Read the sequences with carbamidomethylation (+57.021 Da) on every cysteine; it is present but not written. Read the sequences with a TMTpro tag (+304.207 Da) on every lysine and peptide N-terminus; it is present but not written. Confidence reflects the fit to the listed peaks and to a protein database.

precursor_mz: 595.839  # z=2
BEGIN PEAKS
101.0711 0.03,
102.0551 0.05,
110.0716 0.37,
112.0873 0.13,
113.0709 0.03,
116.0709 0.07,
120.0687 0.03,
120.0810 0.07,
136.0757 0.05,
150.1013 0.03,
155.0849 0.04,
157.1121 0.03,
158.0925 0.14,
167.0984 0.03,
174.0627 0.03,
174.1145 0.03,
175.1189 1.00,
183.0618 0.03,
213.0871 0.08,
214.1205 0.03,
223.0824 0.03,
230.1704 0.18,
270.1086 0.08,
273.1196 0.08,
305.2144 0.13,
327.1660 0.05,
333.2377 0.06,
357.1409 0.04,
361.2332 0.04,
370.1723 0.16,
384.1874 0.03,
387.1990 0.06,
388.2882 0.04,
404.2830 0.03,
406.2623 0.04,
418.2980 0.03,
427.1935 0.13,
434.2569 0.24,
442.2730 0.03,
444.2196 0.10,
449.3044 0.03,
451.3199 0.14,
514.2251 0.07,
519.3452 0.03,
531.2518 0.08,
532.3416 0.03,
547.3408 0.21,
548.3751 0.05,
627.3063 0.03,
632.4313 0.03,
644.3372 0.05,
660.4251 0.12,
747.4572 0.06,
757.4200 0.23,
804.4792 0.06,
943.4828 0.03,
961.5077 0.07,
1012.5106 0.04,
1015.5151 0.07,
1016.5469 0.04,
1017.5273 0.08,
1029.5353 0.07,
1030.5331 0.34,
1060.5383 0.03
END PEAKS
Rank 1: ELLSGPN[+0.9840]R (99%)
PTMs: deamidation on N7
Calculated mass: 1189.6627 Da
Matched intensity: 58%
Source protein: Phosphoglucomutase-1 (PGM1, P36871)
Residues: 210-217
Taxon: Homo sapiens
Residues whose order the peaks leave open: P6-N7
Annotation:
BEGIN PEAKS
101.0711 0.03 unknown,
102.0551 0.05 Imm-E,
110.0716 0.37 unknown,
112.0873 0.13 Imm-R-NH3,
113.0709 0.03 unknown,
116.0709 0.07 unknown,
120.0687 0.03 unknown,
120.0810 0.07 unknown,
136.0757 0.05 unknown,
150.1013 0.03 unknown,
155.0849 0.04 unknown,
157.1121 0.03 unknown,
158.0925 0.14 y1-NH3,
167.0984 0.03 unknown,
174.0627 0.03 unknown,
174.1145 0.03 unknown,
175.1189 1.00 y1,
183.0618 0.03 unknown,
213.0871 0.08 int PN[+0.9840],
214.1205 0.03 unknown,
223.0824 0.03 unknown,
230.1704 0.18 unknown,
270.1086 0.08 int GPN[+0.9840],
273.1196 0.08 y2-NH3,
305.2144 0.13 whole tag,
327.1660 0.05 unknown,
333.2377 0.06 unknown,
357.1409 0.04 int SGPN[+0.9840],
361.2332 0.04 unknown,
370.1723 0.16 y3-NH3,
384.1874 0.03 unknown,
387.1990 0.06 y3,
388.2882 0.04 unknown,
404.2830 0.03 unknown,
406.2623 0.04 a1,
418.2980 0.03 unknown,
427.1935 0.13 y4-NH3,
434.2569 0.24 b1,
442.2730 0.03 unknown,
444.2196 0.10 y4,
449.3044 0.03 unknown,
451.3199 0.14 unknown,
514.2251 0.07 y5-NH3,
519.3452 0.03 a2,
531.2518 0.08 y5,
532.3416 0.03 unknown,
547.3408 0.21 b2,
548.3751 0.05 unknown,
627.3063 0.03 y6-NH3,
632.4313 0.03 a3,
644.3372 0.05 y6,
660.4251 0.12 b3,
747.4572 0.06 b4,
757.4200 0.23 y7,
804.4792 0.06 b5,
943.4828 0.03 unknown,
961.5077 0.07 unknown,
1012.5106 0.04 unknown,
1015.5151 0.07 unknown,
1016.5469 0.04 unknown,
1017.5273 0.08 unknown,
1029.5353 0.07 unknown,
1030.5331 0.34 unknown,
1060.5383 0.03 unknown
END PEAKS

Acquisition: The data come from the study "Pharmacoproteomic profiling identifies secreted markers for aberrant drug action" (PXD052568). Material from Homo sapiens was analysed. Experimental condition: strain: HepaRG. The peptides come from proteins digested with trypsin.